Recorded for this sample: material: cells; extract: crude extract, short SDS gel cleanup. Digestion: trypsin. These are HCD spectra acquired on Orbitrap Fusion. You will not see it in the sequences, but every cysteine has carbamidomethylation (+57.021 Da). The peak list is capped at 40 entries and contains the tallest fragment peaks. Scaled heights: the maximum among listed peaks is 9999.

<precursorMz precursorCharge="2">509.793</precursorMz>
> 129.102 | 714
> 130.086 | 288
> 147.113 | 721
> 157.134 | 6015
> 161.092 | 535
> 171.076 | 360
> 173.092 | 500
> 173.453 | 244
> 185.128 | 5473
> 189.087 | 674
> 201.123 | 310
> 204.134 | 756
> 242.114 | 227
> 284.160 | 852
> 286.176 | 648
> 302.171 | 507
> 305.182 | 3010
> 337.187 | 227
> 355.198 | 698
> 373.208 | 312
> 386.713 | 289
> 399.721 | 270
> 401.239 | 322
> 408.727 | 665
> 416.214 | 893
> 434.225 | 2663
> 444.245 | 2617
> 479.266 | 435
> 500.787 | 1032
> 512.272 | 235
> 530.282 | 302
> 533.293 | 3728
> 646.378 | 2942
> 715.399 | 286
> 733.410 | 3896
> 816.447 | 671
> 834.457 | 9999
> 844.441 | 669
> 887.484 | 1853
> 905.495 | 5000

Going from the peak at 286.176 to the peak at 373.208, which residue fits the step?
Taking the difference yields 87.032, in agreement with serine (S), residue mass 87.032.

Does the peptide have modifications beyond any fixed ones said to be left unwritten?
None to report.

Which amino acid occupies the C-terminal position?
It is lysine (K).

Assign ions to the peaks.
147.113: y1 | 204.134: y2 | 305.182: y3 | 434.225: y4 | 533.293: y5 | 646.378: y6 | 733.410: y7 | 834.457: y8 | 905.495: y9 | 185.128: b2 | 286.176: b3 | 373.208: b4 | 129.102: y1-H2O | 130.086: y1-NH3 | 416.214: y4-H2O | 715.399: y7-H2O | 816.447: y8-H2O | 408.727: y8-H2O++ | 887.484: y9-H2O | 444.245: y9-H2O++ | 355.198: b4-H2O | 157.134: a2 | 500.787: precursor-H2O++ | 161.092: internal-TS-CO | 171.076: internal-TS-H2O | 173.092: internal-AT | 189.087: internal-TS | 201.123: internal-SL | 284.160: internal-TSL-H2O | 302.171: internal-TSL | 401.239: internal-TSLV

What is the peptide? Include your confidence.
- IATSLVETGK (confidence 99%)

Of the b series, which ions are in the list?
b2, b3 and b4.

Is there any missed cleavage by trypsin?
No missed cleavages.

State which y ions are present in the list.
y1, y2, y3, y4, y5, y6, y7, y8 and y9.